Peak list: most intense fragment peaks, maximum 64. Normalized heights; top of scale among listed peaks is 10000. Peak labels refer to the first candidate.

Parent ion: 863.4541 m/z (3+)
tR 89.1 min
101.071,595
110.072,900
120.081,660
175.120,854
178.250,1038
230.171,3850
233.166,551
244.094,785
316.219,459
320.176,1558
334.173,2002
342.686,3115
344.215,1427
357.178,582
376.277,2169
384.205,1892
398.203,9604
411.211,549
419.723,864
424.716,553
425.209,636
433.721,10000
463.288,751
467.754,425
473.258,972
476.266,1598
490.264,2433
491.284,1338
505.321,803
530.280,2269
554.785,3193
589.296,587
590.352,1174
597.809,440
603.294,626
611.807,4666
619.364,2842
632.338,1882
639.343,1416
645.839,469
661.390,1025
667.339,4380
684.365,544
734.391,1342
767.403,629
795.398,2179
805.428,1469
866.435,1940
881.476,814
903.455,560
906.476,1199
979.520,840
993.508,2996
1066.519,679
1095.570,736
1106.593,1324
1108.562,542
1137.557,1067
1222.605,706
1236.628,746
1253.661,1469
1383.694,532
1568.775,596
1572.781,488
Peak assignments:
Imm-Q	101.071
Imm-H	110.072
Imm-F	120.081
tag ion	230.171
internal-Q[Deamidated]N	244.094
a(1)	316.219
b(4)^2	334.173
b(1)	344.215
internal-IQ[Deamidated]N	357.178
y(1)	376.277
b(5)^2	398.203
b(6)-H2O^2	424.716
b(6)-NH3^2	425.209
b(6)^2	433.721
b(2)	473.258
b(7)^2	490.264
y(2)	505.321
b(3)	530.280
b(8)^2	554.785
b(9)-NH3^2	603.294
b(9)^2	611.807
y(3)	619.364
a(4)	639.343
b(4)	667.339
y(4)	734.391
a(5)	767.403
b(5)	795.398
y(5)	805.428
b(6)	866.435
y(6)	906.476
b(7)	979.520
y(7)	993.508
y(8)	1106.593
b(8)	1108.562
b(9)	1222.605
y(9)-NH3	1236.628
y(9)	1253.661
Best match: [TMT6plex]-NEGHQAIQ[Deamidated]NIFISTADNEK[TMT6plex]
How sure: very high, 99%
Competing matches: -
Formula: C106[13C]8H180N28[15N]2O38
Calculated monoisotopic mass: 2587.3284 Da
Mass error: +4.7 ppm
From protein: Rubrerythrin (Dhaf_0382, B8G1S6)
Residues: 35-53
Precursor neutral mass: 2587.340 Da

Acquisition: The biological material was derived from Desulfitobacterium hafniense DCB-2. Sample details: strain: DCB-2; material: cells; extract: OFF-Gel peptide fraction; fraction: 02. Cleaved with trypsin. Tandem mass spectra were obtained on Orbitrap Fusion Lumos by means of HCD fragmentation.